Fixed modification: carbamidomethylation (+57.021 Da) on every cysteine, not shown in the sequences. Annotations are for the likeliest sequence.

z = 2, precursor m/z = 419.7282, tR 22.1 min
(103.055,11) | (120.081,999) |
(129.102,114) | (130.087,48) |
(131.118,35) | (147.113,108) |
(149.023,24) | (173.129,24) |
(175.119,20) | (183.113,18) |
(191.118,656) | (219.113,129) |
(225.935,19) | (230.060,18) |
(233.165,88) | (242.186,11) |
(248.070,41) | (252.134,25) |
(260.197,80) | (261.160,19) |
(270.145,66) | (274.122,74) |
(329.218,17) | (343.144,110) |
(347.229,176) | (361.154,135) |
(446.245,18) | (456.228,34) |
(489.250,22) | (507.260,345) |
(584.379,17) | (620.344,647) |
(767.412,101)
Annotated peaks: y1 +K = 147.113; y2 +L = 260.197; y3 +S = 347.229; y4 +C = 507.260; y5 +L = 620.344; y6 +F = 767.412; b2 +AF = 219.113; y1-H2O = 129.102; y1-NH3 = 130.087; y2-H2O = 242.186; y3-H2O = 329.218; y4-H2O = 489.250; a2 = 191.118; internal-CS-H2O = 230.060; internal-FL-CO = 233.165; internal-CS = 248.070; internal-FL = 261.160; internal-LC = 274.122; internal-LCS-H2O = 343.144; internal-LCS = 361.154; immonium F = 120.081
Match: AFLCSLK - almost certain, 99%
Mods: only the fixed ones
Theoretical neutral mass: 837.4419 Da
Precursor mass error: -0.0 ppm
Matched intensity: 93%
Bond coverage: 6 of 6
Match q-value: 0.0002
Precursor neutral mass: 837.442 Da
Order taken from the database: none

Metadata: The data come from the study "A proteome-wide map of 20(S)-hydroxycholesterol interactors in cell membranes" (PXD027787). Sample origin: Mus musculus. A biotinylated, photoreactive chemoproteomics probe mimicking the osteogenic oxysterol 20(S)-hydroxycholesterol was used to map its protein interactors in membranes of living mouse fibroblasts. Probe pulldowns with competition by 20(S)-hydroxycholesterol and related sterols were quantified by TMT multiplexing or label-free analysis. Recorded for this sample: strain: NIH3T3; material: cell lysate; extract: biotinylated 20(S)-hydroxycholesterol probe pulldown. The peptides result from digestion with trypsin. The data were collected using HCD fragmentation.